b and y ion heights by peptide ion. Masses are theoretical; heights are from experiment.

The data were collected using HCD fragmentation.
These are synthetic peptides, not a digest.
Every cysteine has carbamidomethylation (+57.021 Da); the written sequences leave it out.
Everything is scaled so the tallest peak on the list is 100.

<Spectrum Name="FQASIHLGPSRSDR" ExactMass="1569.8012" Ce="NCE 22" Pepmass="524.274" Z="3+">
<ms2>
<pt x="175.12" int="3" assignment="y1"/>
<pt x="276.13" int="30" assignment="b2"/>
<pt x="347.17" int="6" assignment="b3"/>
<pt x="387.70" int="3" assignment="y7(2+)"/>
<pt x="444.24" int="2" assignment="y8(2+)"/>
<pt x="512.77" int="11" assignment="y9(2+)"/>
<pt x="569.31" int="5" assignment="y10(2+)"/>
<pt x="612.83" int="22" assignment="y11(2+)"/>
<pt x="648.34" int="100" assignment="y12(2+)"/>
<pt x="698.85" int="2" assignment="b13(2+)"/>
<pt x="712.37" int="6" assignment="y13(2+)"/>
</ms2>
</Spectrum>

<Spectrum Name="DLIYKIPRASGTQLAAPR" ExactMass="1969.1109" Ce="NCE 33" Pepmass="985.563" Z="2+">
<ms2>
<pt x="175.12" int="10" assignment="y1"/>
<pt x="229.12" int="20" assignment="b2"/>
<pt x="342.20" int="30" assignment="b3"/>
<pt x="612.84" int="20" assignment="y12(2+)"/>
<pt x="746.44" int="20" assignment="b6"/>
<pt x="928.05" int="100" assignment="y17(2+)"/>
</ms2>
</Spectrum>

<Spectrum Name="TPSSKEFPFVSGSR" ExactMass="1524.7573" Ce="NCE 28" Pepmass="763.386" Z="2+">
<ms2>
<pt x="175.12" int="7" assignment="y1"/>
<pt x="199.11" int="20" assignment="b2"/>
<pt x="286.14" int="9" assignment="b3"/>
<pt x="319.17" int="4" assignment="y3"/>
<pt x="373.17" int="11" assignment="b4"/>
<pt x="406.20" int="18" assignment="y4"/>
<pt x="501.27" int="27" assignment="b5"/>
<pt x="505.27" int="4" assignment="y5"/>
<pt x="511.25" int="2" assignment="b9(2+)"/>
<pt x="577.30" int="7" assignment="y10(2+)"/>
<pt x="620.82" int="20" assignment="y11(2+)"/>
<pt x="630.31" int="22" assignment="b6"/>
<pt x="652.34" int="5" assignment="y6"/>
<pt x="664.34" int="35" assignment="y12(2+)"/>
<pt x="676.33" int="3" assignment="b13(2+)"/>
<pt x="712.86" int="43" assignment="y13(2+)"/>
<pt x="749.39" int="100" assignment="y7"/>
<pt x="777.38" int="28" assignment="b7"/>
<pt x="896.46" int="56" assignment="y8"/>
<pt x="1021.50" int="2" assignment="b9"/>
<pt x="1025.51" int="64" assignment="y9"/>
<pt x="1120.57" int="6" assignment="b10"/>
<pt x="1153.60" int="15" assignment="y10"/>
<pt x="1240.63" int="15" assignment="y11"/>
<pt x="1327.66" int="19" assignment="y12"/>
</ms2>
</Spectrum>

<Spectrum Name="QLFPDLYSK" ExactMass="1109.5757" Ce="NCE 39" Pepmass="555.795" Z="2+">
<ms2>
<pt x="147.11" int="31" assignment="y1"/>
<pt x="234.14" int="85" assignment="y2"/>
<pt x="242.15" int="27" assignment="b2"/>
<pt x="361.69" int="45" assignment="y6(2+)"/>
<pt x="389.22" int="14" assignment="b3"/>
<pt x="397.21" int="69" assignment="y3"/>
<pt x="435.22" int="1" assignment="y7(2+)"/>
<pt x="510.29" int="54" assignment="y4"/>
<pt x="625.32" int="40" assignment="y5"/>
<pt x="722.37" int="100" assignment="y6"/>
<pt x="869.44" int="29" assignment="y7"/>
<pt x="982.52" int="2" assignment="y8"/>
</ms2>
</Spectrum>

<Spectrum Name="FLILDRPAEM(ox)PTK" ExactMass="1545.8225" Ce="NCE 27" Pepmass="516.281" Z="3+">
<ms2>
<pt x="261.16" int="18" assignment="b2"/>
<pt x="345.21" int="2" assignment="y3"/>
<pt x="374.24" int="2" assignment="b3"/>
<pt x="473.24" int="3" assignment="y8(2+)"/>
<pt x="492.25" int="1" assignment="y4"/>
<pt x="530.76" int="8" assignment="y9(2+)"/>
<pt x="587.30" int="32" assignment="y10(2+)"/>
<pt x="643.84" int="100" assignment="y11(2+)"/>
<pt x="700.38" int="15" assignment="y12(2+)"/>
<pt x="789.38" int="1" assignment="y7"/>
</ms2>
</Spectrum>

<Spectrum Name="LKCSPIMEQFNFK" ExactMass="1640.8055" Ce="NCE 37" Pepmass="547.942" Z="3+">
<ms2>
<pt x="147.11" int="37" assignment="y1"/>
<pt x="242.19" int="20" assignment="b2"/>
<pt x="245.13" int="8" assignment="b4(2+)"/>
<pt x="278.15" int="3" assignment="y4(2+)"/>
<pt x="293.65" int="34" assignment="b5(2+)"/>
<pt x="294.18" int="77" assignment="y2"/>
<pt x="342.18" int="7" assignment="y5(2+)"/>
<pt x="402.22" int="19" assignment="b3"/>
<pt x="408.22" int="79" assignment="y3"/>
<pt x="472.22" int="26" assignment="y7(2+)"/>
<pt x="489.25" int="53" assignment="b4"/>
<pt x="555.29" int="100" assignment="y4"/>
<pt x="586.30" int="51" assignment="b5"/>
<pt x="683.35" int="53" assignment="y5"/>
<pt x="699.39" int="46" assignment="b6"/>
<pt x="812.39" int="82" assignment="y6"/>
<pt x="830.43" int="9" assignment="b7"/>
<pt x="943.43" int="79" assignment="y7"/>
<pt x="1153.57" int="4" assignment="y9"/>
</ms2>
</Spectrum>

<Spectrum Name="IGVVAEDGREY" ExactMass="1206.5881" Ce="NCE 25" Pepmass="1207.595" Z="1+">
<ms2>
<pt x="524.25" int="100" assignment="y4"/>
<pt x="569.33" int="1" assignment="b6"/>
<pt x="639.27" int="20" assignment="y5"/>
<pt x="768.32" int="2" assignment="y6"/>
<pt x="839.35" int="3" assignment="y7"/>
<pt x="897.48" int="13" assignment="b9"/>
<pt x="1026.52" int="18" assignment="b10"/>
<pt x="1037.49" int="3" assignment="y9"/>
</ms2>
</Spectrum>

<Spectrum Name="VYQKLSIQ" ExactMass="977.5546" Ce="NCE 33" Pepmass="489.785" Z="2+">
<ms2>
<pt x="147.08" int="100" assignment="y1"/>
<pt x="260.16" int="17" assignment="y2"/>
<pt x="263.14" int="23" assignment="b2"/>
<pt x="347.19" int="5" assignment="y3"/>
<pt x="391.20" int="12" assignment="b3"/>
<pt x="440.25" int="20" assignment="y7(2+)"/>
<pt x="460.28" int="10" assignment="y4"/>
<pt x="519.29" int="4" assignment="b4"/>
<pt x="588.37" int="45" assignment="y5"/>
<pt x="632.38" int="10" assignment="b5"/>
<pt x="716.43" int="57" assignment="y6"/>
<pt x="719.41" int="18" assignment="b6"/>
<pt x="879.49" int="31" assignment="y7"/>
</ms2>
</Spectrum>

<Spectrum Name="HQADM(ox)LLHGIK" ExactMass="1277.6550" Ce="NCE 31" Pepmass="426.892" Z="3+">
<ms2>
<pt x="147.11" int="44" assignment="y1"/>
<pt x="226.60" int="8" assignment="b4(2+)"/>
<pt x="227.64" int="25" assignment="y4(2+)"/>
<pt x="260.20" int="9" assignment="y2"/>
<pt x="266.12" int="45" assignment="b2"/>
<pt x="284.18" int="8" assignment="y5(2+)"/>
<pt x="300.12" int="32" assignment="b5(2+)"/>
<pt x="317.22" int="57" assignment="y3"/>
<pt x="337.16" int="16" assignment="b3"/>
<pt x="340.73" int="4" assignment="y6(2+)"/>
<pt x="356.66" int="1" assignment="b6(2+)"/>
<pt x="414.24" int="5" assignment="y7(2+)"/>
<pt x="452.19" int="88" assignment="b4"/>
<pt x="454.28" int="100" assignment="y4"/>
<pt x="471.76" int="4" assignment="y8(2+)"/>
<pt x="481.73" int="20" assignment="b8(2+)"/>
<pt x="507.28" int="3" assignment="y9(2+)"/>
<pt x="510.24" int="33" assignment="b9(2+)"/>
<pt x="566.78" int="3" assignment="b10(2+)"/>
<pt x="567.36" int="57" assignment="y5"/>
<pt x="599.22" int="58" assignment="b5"/>
<pt x="680.45" int="20" assignment="y6"/>
<pt x="712.31" int="32" assignment="b6"/>
<pt x="825.39" int="15" assignment="b7"/>
<pt x="827.48" int="1" assignment="y7"/>
<pt x="942.51" int="2" assignment="y8"/>
</ms2>
</Spectrum>

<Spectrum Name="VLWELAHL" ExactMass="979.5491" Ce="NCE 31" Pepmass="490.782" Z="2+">
<ms2>
<pt x="213.16" int="21" assignment="b2"/>
<pt x="269.16" int="62" assignment="y2"/>
<pt x="340.20" int="27" assignment="y3"/>
<pt x="453.28" int="24" assignment="y4"/>
<pt x="582.32" int="35" assignment="y5"/>
<pt x="768.40" int="100" assignment="y6"/>
<pt x="881.49" int="15" assignment="y7"/>
</ms2>
</Spectrum>

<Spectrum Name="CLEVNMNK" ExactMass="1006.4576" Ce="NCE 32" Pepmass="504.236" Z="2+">
<ms2>
<pt x="147.11" int="17" assignment="y1"/>
<pt x="261.16" int="34" assignment="y2"/>
<pt x="274.12" int="35" assignment="b2"/>
<pt x="392.20" int="19" assignment="y3"/>
<pt x="403.16" int="32" assignment="b3"/>
<pt x="502.23" int="4" assignment="b4"/>
<pt x="506.24" int="37" assignment="y4"/>
<pt x="605.31" int="37" assignment="y5"/>
<pt x="616.28" int="5" assignment="b5"/>
<pt x="734.35" int="100" assignment="y6"/>
<pt x="847.43" int="17" assignment="y7"/>
</ms2>
</Spectrum>

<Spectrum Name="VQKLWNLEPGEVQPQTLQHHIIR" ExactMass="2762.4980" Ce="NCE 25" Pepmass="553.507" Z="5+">
<ms2>
<pt x="175.12" int="1" assignment="y1"/>
<pt x="228.13" int="7" assignment="b2"/>
<pt x="401.29" int="1" assignment="y3"/>
<pt x="414.91" int="20" assignment="y10(3+)"/>
<pt x="469.31" int="1" assignment="b4"/>
<pt x="506.28" int="5" assignment="b8(2+)"/>
<pt x="509.30" int="7" assignment="y8(2+)"/>
<pt x="538.35" int="2" assignment="y4"/>
<pt x="573.33" int="3" assignment="y9(2+)"/>
<pt x="583.32" int="4" assignment="b10(2+)"/>
<pt x="584.99" int="18" assignment="y15(3+)"/>
<pt x="621.86" int="100" assignment="y10(2+)"/>
<pt x="647.84" int="25" assignment="b11(2+)"/>
<pt x="655.39" int="3" assignment="b5"/>
<pt x="675.40" int="2" assignment="y5"/>
<pt x="685.89" int="2" assignment="y11(2+)"/>
<pt x="697.38" int="5" assignment="b12(2+)"/>
<pt x="735.42" int="1" assignment="y12(2+)"/>
<pt x="761.41" int="1" assignment="b13(2+)"/>
<pt x="769.44" int="1" assignment="b6"/>
<pt x="803.46" int="2" assignment="y6"/>
<pt x="882.52" int="2" assignment="b7"/>
<pt x="1011.56" int="7" assignment="b8"/>
<pt x="1017.60" int="2" assignment="y8"/>
<pt x="1294.68" int="1" assignment="b11"/>
</ms2>
</Spectrum>